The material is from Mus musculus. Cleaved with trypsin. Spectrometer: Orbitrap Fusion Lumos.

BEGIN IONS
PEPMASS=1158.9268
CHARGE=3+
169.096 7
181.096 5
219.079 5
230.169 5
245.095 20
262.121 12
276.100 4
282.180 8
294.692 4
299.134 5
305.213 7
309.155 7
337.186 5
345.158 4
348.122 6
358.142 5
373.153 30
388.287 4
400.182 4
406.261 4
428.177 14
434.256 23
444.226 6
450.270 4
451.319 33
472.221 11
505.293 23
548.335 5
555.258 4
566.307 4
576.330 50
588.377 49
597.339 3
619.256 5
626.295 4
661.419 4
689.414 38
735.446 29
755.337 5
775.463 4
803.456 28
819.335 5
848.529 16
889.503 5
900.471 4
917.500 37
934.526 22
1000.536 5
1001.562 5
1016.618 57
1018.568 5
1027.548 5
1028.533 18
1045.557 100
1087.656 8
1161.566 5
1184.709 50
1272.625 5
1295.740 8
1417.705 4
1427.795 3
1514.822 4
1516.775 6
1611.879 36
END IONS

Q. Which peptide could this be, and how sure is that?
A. (+304.21)-EAALNNQPM(+15.99)QVM(+15.99)AEPSNEPAPALFHK(+304.21) - 0.99

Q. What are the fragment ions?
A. y(1) at 451.319; y(2) at 588.377; y(2)^2 at 294.692; y(3) at 735.446; y(4) at 848.529; y(6) at 1016.618; y(7) at 1087.656; y(8) at 1184.709; y(10) at 1427.795; y(11) at 1514.822; y(12) at 1611.879; b(1) at 434.256; b(2) at 505.293; b(3) at 576.330; b(4) at 689.414; b(5) at 803.456; b(6) at 917.500; b(7) at 1045.557; b(10) at 1417.705; b(11) at 1516.775; y(9)-H2O at 1295.740; b(6)-NH3 at 900.471; b(7)-H2O at 1027.548; b(7)-NH3 at 1028.533; b(9)-NH3 at 1272.625; a(1) at 406.261; a(3) at 548.335; a(4) at 661.419; a(5) at 775.463; a(6) at 889.503; int(PA) at 169.096; int(M(+15.99)A) at 219.079; int(PM(+15.99)) at 245.095; int(M(+15.99)Q) at 276.100; int(PAL) at 282.180; int(PSN) at 299.134; int(PAPA) at 337.186; int(M(+15.99)AE) at 348.122; int(QPM(+15.99)) at 373.153; int(EPSN) at 428.177; int(PAPAL) at 450.270; int(PM(+15.99)QV) at 472.221; int(PALFH) at 566.307; int(PAPALF) at 597.339; int(PM(+15.99)QVM(+15.99)) at 619.256; tag ion at 305.213

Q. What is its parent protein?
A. Histone-lysine N-methyltransferase Smyd1 (Smyd1, P97443), residues 463 to 488.

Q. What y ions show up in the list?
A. y1, y2, y3, y4, y6, y7, y8, y10, y11 and y12.

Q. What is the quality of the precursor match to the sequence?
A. Expected m/z 1158.9262; deviation +0.5 ppm.